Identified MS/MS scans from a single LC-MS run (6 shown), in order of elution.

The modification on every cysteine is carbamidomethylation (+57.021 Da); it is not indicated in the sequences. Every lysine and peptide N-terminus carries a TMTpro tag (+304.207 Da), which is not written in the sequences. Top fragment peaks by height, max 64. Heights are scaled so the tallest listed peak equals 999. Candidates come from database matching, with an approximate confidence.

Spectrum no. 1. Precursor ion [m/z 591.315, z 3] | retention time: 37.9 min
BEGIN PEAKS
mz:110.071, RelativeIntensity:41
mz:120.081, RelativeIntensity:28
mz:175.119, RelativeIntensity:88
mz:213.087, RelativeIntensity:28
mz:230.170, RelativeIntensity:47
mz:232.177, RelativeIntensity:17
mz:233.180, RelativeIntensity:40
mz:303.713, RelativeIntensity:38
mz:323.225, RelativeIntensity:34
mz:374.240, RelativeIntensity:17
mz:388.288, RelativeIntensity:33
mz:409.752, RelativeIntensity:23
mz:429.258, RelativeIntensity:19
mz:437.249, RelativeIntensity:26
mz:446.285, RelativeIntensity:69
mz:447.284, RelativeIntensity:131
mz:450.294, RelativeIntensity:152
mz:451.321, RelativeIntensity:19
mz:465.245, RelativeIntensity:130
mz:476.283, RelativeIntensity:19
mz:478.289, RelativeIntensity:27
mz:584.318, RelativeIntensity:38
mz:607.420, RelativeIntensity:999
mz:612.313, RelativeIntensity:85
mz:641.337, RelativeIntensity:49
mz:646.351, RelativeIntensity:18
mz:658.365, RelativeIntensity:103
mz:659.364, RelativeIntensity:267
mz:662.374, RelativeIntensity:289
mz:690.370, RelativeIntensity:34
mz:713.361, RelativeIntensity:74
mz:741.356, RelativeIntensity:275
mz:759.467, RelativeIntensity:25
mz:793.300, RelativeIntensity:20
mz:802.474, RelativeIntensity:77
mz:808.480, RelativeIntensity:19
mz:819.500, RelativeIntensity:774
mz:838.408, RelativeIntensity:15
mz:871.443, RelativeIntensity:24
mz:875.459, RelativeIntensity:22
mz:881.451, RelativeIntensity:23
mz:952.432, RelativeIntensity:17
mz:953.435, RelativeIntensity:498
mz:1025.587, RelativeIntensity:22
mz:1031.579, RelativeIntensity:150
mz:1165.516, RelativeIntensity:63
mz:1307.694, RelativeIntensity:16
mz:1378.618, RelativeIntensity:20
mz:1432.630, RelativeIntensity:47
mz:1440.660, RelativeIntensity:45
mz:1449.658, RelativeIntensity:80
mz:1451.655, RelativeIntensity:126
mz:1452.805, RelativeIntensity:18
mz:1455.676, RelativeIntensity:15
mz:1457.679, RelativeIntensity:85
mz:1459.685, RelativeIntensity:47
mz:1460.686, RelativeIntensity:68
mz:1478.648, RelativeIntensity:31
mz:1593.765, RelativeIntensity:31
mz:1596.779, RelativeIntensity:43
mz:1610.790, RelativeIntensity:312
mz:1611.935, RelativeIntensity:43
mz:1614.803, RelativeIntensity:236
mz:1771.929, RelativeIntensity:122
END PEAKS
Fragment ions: 120.081 immonium F, 175.119 y1, 213.087 int. PD, 437.249 a1, 465.245 b1, 584.318 a2, 607.420 y2, 612.313 b2, 713.361 a3, 741.356 b3, 802.474 y4-17, 819.500 y4, 838.408 b4, 953.435 b5, 1031.579 y6, 1165.516 b7, 1307.694 y8, 1771.929 precursor
Putative peptide: CFEPDPDKR
P(correct): 0.99
Calculated monoisotopic mass: 1770.9220 Da; Matched intensity: 55%; Residues the ladder does not order: P6-D7

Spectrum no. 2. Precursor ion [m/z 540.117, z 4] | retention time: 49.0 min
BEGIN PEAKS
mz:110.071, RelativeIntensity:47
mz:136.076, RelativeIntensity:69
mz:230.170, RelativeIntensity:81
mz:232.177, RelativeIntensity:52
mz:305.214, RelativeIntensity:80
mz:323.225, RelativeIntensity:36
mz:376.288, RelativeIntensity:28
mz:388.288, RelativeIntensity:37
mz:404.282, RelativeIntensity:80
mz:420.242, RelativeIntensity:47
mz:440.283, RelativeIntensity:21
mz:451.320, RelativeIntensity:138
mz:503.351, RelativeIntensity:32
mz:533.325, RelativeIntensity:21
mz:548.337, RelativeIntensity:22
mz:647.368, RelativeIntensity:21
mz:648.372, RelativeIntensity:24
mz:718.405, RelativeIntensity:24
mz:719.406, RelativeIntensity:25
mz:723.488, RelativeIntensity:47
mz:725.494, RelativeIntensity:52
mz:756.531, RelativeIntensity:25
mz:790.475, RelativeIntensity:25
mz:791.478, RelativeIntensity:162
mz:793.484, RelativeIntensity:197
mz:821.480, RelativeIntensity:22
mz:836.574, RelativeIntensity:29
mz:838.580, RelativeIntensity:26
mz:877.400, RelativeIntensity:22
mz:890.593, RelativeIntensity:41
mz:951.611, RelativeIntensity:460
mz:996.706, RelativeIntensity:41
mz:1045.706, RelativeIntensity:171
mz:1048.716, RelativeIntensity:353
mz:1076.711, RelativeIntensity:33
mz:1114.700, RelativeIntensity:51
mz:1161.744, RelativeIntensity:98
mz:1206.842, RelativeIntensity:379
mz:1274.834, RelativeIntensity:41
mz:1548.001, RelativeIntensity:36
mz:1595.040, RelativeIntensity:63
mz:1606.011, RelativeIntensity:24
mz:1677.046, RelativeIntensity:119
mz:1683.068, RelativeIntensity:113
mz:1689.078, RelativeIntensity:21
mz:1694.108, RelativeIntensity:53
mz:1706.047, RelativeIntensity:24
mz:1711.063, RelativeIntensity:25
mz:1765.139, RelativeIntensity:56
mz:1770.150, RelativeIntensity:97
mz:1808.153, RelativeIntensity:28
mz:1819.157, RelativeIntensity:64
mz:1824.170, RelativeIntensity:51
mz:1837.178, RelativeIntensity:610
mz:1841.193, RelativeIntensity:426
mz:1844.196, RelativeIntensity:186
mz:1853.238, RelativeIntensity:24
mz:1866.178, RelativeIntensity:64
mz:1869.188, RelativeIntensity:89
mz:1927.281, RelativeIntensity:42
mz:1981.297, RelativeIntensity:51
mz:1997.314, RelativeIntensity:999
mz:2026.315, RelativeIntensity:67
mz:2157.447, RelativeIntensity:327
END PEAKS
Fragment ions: 305.214 whole tag, 376.288 a1, 404.282 b1, 451.320 y1, 951.611 b3, 996.706 y3, 1161.744 b5, 1206.842 y5, 1274.834 b6, 2157.447 precursor
Putative peptide: VKDPLIKK
P(correct): 0.99
Calculated monoisotopic mass: 2156.4403 Da; Matched intensity: 25%; Residues the ladder does not order: K2-D3, P4-L5

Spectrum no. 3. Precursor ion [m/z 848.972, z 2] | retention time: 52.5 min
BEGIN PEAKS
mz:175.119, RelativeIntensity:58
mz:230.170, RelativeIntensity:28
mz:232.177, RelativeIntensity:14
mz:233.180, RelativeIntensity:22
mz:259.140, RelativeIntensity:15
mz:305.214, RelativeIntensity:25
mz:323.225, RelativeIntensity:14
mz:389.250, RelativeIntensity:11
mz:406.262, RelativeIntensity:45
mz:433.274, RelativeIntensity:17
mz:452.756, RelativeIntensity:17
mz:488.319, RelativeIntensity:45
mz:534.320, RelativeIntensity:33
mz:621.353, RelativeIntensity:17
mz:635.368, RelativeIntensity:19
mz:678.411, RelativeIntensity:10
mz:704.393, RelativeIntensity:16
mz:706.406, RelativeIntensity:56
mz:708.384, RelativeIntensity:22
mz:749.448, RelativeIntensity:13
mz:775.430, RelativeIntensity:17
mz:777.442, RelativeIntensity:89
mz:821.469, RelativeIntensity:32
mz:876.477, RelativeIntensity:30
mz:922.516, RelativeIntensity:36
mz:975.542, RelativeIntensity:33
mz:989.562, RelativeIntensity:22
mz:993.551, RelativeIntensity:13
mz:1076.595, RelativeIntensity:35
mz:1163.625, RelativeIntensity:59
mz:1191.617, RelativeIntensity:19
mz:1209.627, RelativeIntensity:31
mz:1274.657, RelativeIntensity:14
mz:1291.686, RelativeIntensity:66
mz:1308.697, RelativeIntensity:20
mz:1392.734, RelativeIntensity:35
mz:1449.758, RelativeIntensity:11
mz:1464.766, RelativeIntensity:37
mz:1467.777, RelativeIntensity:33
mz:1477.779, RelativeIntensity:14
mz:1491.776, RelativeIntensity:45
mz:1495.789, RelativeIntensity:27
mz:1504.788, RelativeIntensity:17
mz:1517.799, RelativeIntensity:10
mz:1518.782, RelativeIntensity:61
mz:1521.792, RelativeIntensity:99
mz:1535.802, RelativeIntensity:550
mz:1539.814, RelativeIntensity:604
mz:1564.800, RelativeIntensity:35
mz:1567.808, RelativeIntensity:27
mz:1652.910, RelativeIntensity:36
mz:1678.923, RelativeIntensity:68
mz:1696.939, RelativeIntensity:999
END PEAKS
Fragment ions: 175.119 y1, 259.140 y2-17, 305.214 whole tag, 389.250 y3, 406.262 b1, 488.319 y4, 534.320 b2, 621.353 b3, 704.393 y6, 708.384 b4, 775.430 y7, 821.469 b5, 876.477 y8, 922.516 b6, 975.542 b7-18, 989.562 y9, 993.551 b7, 1076.595 y10, 1163.625 y11, 1191.617 b9-18, 1209.627 b9, 1274.657 y12-17, 1291.686 y12, 1308.697 b10, 1696.939 precursor
Putative peptide: TQSSLTASEVLTR
P(correct): 0.99
Calculated monoisotopic mass: 1695.9328 Da; Matched intensity: 46%; Residues the ladder does not order: S8-E9, L11-T12

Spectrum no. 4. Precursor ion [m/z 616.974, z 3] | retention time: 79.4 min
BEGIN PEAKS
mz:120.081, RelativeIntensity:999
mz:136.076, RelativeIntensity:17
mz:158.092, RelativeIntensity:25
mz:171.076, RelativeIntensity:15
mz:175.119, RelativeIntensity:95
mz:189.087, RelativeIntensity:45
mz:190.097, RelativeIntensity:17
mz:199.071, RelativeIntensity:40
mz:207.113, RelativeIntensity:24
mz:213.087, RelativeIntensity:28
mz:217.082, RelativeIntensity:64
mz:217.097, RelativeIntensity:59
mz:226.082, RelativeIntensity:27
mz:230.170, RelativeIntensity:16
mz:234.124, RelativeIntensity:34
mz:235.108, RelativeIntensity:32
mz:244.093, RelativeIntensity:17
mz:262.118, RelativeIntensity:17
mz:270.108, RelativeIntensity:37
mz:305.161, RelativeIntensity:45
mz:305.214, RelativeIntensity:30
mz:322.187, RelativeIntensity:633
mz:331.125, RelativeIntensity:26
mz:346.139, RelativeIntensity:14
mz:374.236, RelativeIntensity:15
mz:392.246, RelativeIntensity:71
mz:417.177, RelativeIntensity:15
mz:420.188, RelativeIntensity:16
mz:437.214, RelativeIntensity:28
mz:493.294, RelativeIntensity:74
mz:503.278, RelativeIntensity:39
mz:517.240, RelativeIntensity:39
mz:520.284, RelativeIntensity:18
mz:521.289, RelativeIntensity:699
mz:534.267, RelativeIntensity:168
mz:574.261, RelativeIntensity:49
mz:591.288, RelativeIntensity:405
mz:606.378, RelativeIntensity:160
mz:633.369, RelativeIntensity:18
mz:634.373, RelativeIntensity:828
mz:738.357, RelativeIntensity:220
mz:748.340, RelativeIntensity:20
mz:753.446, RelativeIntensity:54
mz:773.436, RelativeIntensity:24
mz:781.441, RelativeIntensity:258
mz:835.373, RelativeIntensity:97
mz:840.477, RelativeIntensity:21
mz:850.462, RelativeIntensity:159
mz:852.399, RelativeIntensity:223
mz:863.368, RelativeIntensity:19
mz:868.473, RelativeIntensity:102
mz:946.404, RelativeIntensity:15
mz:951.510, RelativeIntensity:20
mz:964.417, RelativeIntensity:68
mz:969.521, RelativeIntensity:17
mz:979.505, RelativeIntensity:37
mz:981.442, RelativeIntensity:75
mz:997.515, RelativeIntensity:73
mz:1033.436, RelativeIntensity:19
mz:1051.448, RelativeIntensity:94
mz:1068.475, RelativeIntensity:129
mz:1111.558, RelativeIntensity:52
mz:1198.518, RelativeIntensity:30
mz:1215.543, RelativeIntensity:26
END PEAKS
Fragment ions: 120.081 immonium F, 158.092 y1-17, 175.119 y1, 189.087 int. SE-28, 199.071 int. SE-18, 207.113 int. FS-28, 213.087 int. PD, 217.082 int. SE, 217.097 int. FS-18, 226.082 int. EN-18, 234.124 int. NF-28, 235.108 int. FS, 244.093 int. EN, 262.118 int. NF, 270.108 int. GPD, 305.161 y2-17, 305.214 whole tag, 322.187 y2, 331.125 int. SEN, 392.246 b1, 417.177 int. FGPD, 420.188 y3-17, 437.214 y3, 493.294 a2, 503.278 b2-18, 517.240 y4-17, 521.289 b2, 534.267 y4, 574.261 y5-17, 591.288 y5, 606.378 a3, 634.373 b3, 738.357 y6, 753.446 a4, 781.441 b4, 835.373 y7-17, 840.477 a5, 850.462 b5-18, 852.399 y7, 868.473 b5, 964.417 y8-17, 969.521 a6, 979.505 b6-18, 981.442 y8, 997.515 b6, 1051.448 y9-17, 1068.475 y9, 1111.558 b7, 1198.518 y10-17, 1215.543 y10
Putative peptide: SEIFSENFGPDFR
P(correct): 0.99
Calculated monoisotopic mass: 1847.9015 Da; Matched intensity: 96%; Residues the ladder does not order: none

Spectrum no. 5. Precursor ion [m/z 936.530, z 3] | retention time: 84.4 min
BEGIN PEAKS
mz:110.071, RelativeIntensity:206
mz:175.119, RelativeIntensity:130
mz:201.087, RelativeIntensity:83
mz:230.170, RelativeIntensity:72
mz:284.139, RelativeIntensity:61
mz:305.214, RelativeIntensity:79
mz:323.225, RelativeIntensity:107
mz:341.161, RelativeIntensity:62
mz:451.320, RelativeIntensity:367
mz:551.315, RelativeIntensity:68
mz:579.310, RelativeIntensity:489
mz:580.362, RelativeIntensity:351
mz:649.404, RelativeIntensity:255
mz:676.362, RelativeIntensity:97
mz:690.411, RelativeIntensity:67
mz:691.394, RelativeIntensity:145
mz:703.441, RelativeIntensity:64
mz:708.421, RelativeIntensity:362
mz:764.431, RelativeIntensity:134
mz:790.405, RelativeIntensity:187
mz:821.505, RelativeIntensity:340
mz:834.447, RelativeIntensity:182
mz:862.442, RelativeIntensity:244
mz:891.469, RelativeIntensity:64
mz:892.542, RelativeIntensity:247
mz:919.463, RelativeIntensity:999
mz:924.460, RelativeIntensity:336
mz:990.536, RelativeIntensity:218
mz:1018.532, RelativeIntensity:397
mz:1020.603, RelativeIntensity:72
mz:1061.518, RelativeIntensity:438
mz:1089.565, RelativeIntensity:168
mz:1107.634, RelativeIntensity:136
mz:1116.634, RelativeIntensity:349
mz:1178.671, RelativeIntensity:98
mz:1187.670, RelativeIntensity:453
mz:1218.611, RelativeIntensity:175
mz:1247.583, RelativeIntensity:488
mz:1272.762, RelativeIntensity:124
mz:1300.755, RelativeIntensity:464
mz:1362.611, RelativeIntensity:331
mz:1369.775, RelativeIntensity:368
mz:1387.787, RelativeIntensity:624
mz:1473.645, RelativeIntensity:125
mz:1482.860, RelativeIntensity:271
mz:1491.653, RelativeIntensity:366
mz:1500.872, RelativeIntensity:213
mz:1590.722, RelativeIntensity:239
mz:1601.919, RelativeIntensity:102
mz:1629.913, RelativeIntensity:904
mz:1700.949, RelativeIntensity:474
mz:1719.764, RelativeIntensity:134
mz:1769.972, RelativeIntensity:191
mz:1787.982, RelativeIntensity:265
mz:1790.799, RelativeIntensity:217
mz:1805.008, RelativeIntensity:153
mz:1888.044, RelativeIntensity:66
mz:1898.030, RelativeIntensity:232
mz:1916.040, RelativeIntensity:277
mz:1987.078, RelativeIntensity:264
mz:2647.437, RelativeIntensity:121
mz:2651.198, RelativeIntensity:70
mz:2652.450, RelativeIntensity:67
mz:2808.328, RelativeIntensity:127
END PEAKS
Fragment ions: 201.087 int. EA, 305.214 whole tag, 451.320 y1, 580.362 y2, 690.411 y3-18, 691.394 y3-17, 703.441 b3, 708.421 y3, 821.505 y4, 892.542 y5, 1020.603 y6, 1107.634 y7, 1116.634 b7, 1178.671 y8, 1187.670 b8, 1272.762 a9, 1300.755 b9, 1369.775 b10-18, 1387.787 b10, 1482.860 b11-18, 1500.872 b11, 1601.919 a12, 1629.913 b12, 1700.949 b13, 1769.972 b14-18, 1787.982 b14, 1888.044 a15, 1898.030 b15-18, 1916.040 b15, 1987.078 b16
Putative peptide: RLEGQVEALSLEASQALQEK
P(correct): 0.99
Calculated monoisotopic mass: 2806.5686 Da; Matched intensity: 52%; Residues the ladder does not order: R1-E3, G4-E7

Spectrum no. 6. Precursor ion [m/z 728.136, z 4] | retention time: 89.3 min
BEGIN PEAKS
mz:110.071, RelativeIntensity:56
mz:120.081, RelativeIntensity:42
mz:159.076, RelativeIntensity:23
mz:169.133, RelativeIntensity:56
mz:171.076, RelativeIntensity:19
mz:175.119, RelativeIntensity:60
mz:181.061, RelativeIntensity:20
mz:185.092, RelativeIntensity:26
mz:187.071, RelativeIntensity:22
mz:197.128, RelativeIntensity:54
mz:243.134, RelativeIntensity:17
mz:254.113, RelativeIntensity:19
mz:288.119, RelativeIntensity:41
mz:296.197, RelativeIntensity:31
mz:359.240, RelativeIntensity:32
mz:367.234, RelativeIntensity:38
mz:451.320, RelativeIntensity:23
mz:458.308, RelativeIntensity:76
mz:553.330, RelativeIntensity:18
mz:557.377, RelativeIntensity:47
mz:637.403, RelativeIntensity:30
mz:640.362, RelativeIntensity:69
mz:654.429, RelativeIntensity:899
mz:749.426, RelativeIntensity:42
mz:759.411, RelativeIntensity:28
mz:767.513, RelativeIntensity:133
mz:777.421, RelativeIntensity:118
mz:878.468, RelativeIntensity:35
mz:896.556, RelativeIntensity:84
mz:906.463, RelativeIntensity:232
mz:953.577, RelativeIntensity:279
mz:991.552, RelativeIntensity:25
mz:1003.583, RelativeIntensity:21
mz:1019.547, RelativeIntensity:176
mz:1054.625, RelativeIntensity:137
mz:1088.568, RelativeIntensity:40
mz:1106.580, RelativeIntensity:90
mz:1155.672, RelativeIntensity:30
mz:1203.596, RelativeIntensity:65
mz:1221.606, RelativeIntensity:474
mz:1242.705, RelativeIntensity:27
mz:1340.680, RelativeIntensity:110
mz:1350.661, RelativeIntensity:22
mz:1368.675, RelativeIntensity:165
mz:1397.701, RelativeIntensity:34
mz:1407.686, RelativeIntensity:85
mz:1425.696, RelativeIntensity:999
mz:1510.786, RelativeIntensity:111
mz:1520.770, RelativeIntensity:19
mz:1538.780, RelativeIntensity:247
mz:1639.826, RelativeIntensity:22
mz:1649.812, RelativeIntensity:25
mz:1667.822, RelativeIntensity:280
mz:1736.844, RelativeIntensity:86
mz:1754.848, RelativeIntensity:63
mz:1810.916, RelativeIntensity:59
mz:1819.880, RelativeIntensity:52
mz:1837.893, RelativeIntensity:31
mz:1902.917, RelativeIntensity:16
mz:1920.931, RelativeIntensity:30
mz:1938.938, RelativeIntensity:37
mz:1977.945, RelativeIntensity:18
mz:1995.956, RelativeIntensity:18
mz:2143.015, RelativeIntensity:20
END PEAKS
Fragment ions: 110.071 immonium H, 120.081 immonium F, 159.076 int. TG, 169.133 int. PV-28, 175.119 y1, 187.071 int. GE, 197.128 int. PV, 243.134 int. EL, 288.119 int. TGE, 296.197 int. PVV, 359.240 y3, 367.234 int. PVVA, 458.308 y4, 553.330 b2, 557.377 y5, 637.403 y6-17, 640.362 b3, 654.429 y6, 749.426 a4, 759.411 b4-18, 767.513 y7, 777.421 b4, 878.468 a5, 896.556 y8, 906.463 b5, 953.577 y9, 991.552 a6, 1019.547 b6, 1054.625 y10, 1088.568 b7-18, 1106.580 b7, 1155.672 y11, 1203.596 b8-18, 1221.606 b8, 1242.705 y12, 1340.680 a9, 1350.661 b9-18, 1368.675 b9, 1397.701 a10, 1407.686 b10-18, 1425.696 b10, 1510.786 a11, 1520.770 b11-18, 1538.780 b11, 1639.826 a12, 1649.812 b12-18, 1667.822 b12, 1736.844 b13-18, 1754.848 b13, 1837.893 b14-18, 1938.938 b15-18, 1995.956 b16-18, 2143.015 b17
Putative peptide: TFSHELSDFGLESTTGEIPVVAIR
P(correct): 0.99
Calculated monoisotopic mass: 2908.5143 Da; Matched intensity: 95%; Residues the ladder does not order: T1-F2, A22-I23

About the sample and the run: The material is from Rattus norvegicus. Conditions of this sample: material: hippocampus; time: aged (70 weeks old at start); tmt mix: ethanol gavage and water gavage rats; fraction: 22. The digesting enzyme was trypsin. Recorded on Q Exactive HF.